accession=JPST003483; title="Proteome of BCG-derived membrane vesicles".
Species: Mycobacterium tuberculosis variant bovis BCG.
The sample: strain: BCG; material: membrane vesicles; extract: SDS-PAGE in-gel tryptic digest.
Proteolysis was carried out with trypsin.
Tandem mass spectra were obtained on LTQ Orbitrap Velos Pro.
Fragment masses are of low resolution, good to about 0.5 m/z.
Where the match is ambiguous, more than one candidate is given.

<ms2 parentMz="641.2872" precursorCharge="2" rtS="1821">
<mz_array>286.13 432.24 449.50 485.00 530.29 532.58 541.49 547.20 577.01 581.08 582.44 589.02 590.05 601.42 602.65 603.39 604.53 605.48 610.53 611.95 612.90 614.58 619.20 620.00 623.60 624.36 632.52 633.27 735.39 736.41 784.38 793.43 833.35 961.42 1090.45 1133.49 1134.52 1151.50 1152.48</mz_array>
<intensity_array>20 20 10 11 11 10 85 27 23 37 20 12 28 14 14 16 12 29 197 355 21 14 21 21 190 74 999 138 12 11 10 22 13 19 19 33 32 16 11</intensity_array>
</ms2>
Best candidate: no reliable match
Observed mass: 1280.560 Da